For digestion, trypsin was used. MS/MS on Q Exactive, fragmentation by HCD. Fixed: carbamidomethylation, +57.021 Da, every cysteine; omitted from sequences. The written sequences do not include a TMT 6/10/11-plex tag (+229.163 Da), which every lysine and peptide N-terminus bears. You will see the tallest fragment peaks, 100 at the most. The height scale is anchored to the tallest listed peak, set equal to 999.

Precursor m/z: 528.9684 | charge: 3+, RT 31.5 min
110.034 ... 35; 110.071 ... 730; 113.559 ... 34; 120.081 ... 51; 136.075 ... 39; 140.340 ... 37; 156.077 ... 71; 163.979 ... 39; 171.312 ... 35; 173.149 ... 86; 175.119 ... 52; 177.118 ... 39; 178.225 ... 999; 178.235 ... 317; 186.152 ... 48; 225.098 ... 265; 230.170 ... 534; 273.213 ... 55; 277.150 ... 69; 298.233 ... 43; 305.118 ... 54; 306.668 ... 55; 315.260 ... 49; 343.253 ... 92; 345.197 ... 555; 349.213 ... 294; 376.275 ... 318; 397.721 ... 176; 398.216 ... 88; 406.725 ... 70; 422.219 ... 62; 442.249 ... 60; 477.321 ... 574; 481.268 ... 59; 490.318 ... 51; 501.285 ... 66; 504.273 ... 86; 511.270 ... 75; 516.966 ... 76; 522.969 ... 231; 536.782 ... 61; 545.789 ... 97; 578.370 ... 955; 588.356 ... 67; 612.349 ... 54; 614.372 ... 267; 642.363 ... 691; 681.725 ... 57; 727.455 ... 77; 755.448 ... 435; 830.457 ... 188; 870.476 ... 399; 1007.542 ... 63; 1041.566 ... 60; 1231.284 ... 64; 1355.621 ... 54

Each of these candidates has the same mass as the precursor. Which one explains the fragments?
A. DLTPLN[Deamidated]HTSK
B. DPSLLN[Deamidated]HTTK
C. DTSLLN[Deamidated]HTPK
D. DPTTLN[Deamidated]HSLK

B

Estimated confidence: 90%
Assignments: 376.275: y1, 477.321: y2, 578.370: y3, 830.457: y5, 345.197: b1, 442.249: b2, 642.363: b4, 755.448: b5, 870.476: b6, 1007.542: b7, 504.273: b7 2+, 349.213: y4-H2O 2+, 406.725: y5-H2O 2+, 612.349: y9-NH3 2+, 511.270: b3-H2O, 545.789: b8-H2O 2+, 501.285: a3, 614.372: a4, 727.455: a5, 522.969: parent-H2O 3+, 110.071: imm. H, 230.170: cleaved tag